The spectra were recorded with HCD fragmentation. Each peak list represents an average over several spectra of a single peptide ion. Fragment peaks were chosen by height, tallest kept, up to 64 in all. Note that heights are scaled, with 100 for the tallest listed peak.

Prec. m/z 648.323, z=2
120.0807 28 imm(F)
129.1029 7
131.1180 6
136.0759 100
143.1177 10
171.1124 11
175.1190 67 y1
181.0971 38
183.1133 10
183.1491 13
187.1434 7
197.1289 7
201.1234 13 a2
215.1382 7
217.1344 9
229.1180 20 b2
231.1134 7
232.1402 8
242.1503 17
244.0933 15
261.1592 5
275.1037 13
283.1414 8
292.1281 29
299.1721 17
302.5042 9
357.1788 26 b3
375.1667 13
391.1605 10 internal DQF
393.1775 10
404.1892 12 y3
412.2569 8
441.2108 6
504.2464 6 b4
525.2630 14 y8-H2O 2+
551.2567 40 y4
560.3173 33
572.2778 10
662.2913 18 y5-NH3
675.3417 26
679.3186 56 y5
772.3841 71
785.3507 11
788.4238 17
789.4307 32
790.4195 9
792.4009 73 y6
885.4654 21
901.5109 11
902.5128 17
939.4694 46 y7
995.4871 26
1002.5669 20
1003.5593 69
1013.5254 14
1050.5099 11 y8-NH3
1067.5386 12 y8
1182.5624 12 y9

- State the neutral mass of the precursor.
  Subtract 1.00728 from the m/z and multiply the result by 2: 1294.631 Da.

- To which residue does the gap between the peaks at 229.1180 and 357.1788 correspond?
  The interval measures 128.0608 and matches glutamine (Q), residue mass 128.0586.

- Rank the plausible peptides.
  1. LDQFLQFNDR: 0.99